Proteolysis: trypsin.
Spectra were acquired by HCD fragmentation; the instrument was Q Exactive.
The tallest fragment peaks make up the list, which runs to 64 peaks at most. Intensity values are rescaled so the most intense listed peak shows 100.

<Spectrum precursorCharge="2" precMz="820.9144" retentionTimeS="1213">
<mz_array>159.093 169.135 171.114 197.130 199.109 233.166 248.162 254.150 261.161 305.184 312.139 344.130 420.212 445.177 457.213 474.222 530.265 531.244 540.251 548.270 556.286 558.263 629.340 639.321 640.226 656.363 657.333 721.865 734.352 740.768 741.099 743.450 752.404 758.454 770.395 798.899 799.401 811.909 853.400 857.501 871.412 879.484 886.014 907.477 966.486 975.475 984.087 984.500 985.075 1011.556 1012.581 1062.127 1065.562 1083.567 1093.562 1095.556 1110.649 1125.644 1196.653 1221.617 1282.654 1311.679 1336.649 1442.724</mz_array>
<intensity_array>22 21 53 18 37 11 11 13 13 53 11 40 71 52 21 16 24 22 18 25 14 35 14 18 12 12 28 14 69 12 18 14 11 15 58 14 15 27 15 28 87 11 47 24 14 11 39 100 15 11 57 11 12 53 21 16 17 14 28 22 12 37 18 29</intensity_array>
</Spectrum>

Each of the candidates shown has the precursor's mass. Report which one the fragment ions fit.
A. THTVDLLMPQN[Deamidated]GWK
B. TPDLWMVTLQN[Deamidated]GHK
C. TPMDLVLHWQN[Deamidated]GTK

The answer is C. Counting the matched b and y ions gives 1 for A, 4 for B and 21 for C.

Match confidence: 0.99
Fragment annotation:
159.093	immonium W
171.114	a(2)
199.109	b(2)
248.162	y(2)
305.184	y(3)
312.139	b(3)-H2O
344.130	int. PMD
420.212	y(4)
445.177	b(4)
457.213	int. PMDL
530.265	y(5)-H2O
531.244	y(5)-NH3
540.251	b(5)-H2O
548.270	y(5)
556.286	int. PMDLV
558.263	b(5)
629.340	a(6)
639.321	b(6)-H2O
657.333	b(6)
721.865	y(12)²⁺
734.352	y(6)
752.404	b(7)-H2O
770.395	y(13)²⁺
811.909	p-H2O²⁺
853.400	y(7)-H2O
871.412	y(7)
879.484	a(8)
907.477	b(8)
966.486	y(8)-H2O
984.500	y(8)
1065.562	y(9)-H2O
1083.567	y(9)
1093.562	b(9)
1196.653	y(10)
1221.617	b(10)
1311.679	y(11)
1336.649	b(11)
1442.724	y(12)